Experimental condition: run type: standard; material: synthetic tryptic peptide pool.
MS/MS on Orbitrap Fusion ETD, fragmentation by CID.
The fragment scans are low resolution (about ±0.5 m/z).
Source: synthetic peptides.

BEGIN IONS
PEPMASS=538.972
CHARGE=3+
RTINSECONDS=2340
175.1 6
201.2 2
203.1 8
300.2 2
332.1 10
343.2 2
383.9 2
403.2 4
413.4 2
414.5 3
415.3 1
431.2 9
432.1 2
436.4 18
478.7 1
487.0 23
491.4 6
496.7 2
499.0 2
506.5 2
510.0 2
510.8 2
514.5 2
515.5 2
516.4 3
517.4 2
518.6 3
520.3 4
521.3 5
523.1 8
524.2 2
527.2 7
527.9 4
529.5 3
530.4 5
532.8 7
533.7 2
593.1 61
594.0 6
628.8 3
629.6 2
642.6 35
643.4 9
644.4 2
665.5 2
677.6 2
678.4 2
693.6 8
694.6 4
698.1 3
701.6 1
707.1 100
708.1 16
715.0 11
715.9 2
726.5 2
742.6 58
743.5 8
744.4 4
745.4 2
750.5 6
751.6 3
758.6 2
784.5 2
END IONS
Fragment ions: 436.4 y7^2+; 487.0 y8^2+ +T; 593.1 y10^2+ +LV; 642.6 y11^2+ +V; 707.1 y12^2+ +E; 742.6 y13^2+ +A; 203.1 b2 +MA; 332.1 b3 +E; 431.2 b4 +V; 403.2 a4; 432.1 b4 M+1
Rank 1: MAEVLVTGEQLRLR (confidence 0.99)
Mods: none | Molecular formula: C69H123N21O21S | Theoretical neutral mass: 1613.8923 Da | Share of listed intensity explained: 63% | Bond coverage: 6 of 13 | Neutral mass: 1613.894 Da | Stretches of unproven order: L5-V6, G8-R14